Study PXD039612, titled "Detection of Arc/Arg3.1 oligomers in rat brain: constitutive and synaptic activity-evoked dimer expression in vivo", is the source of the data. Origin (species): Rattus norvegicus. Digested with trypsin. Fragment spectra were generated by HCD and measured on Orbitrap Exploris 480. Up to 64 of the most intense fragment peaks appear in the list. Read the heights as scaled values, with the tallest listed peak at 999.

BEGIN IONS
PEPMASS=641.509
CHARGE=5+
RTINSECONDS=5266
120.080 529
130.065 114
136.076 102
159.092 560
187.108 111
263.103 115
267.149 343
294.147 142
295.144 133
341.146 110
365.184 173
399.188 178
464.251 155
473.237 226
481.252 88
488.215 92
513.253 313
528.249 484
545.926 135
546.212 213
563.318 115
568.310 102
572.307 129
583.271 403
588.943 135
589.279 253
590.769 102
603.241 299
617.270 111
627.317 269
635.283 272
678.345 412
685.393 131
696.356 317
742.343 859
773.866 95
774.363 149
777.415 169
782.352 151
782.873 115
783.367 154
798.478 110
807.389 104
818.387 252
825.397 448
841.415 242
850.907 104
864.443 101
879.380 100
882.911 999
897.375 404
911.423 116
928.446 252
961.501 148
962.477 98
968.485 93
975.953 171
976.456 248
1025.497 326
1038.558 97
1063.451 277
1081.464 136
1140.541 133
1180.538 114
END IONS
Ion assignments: [(583.271, "y5"), (696.356, "y6 +L"), (825.397, "y7 +E"), (1140.541, "y10 +DSI"), (627.317, "y11++ +L"), (1180.538, "b10"), (590.769, "b10++"), (782.873, "b14++"), (818.387, "b15++ +A"), (545.926, "b15+++"), (882.911, "b16++ +E"), (588.943, "b16+++"), (975.953, "b17++ +W"), (678.345, "y6-H2O"), (807.389, "y7-H2O"), (773.866, "b14-H2O++"), (774.363, "b14-NH3++"), (187.108, "int(SV)"), (136.076, "immonium Y"), (159.092, "immonium W"), (589.279, "b16+++ isotope"), (976.456, "b17++ isotope")]
Peptide candidates: {"M(ox)RPIGHDGYHPTSVAEWLDSIELGDYTK": "probable, 90%"}
Modifications: oxidation on M1 | Elemental formula: C142H211N37O46S | Monoisotopic mass: 3202.5030 Da | Intensity explained: 40% | Bond coverage: 9 of 27 | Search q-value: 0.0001
Probably co-isolated: FFGPGEFDPSVDVYAM(ox)K, 3+, precursor 641.29. Ions: y2 294.147, b2 295.144, y3 365.184, y4 528.249, b6 635.283, y6 742.343, b7 782.352, y7 841.415, b8 897.375, y8 928.446, y9 1025.497, b10 1081.464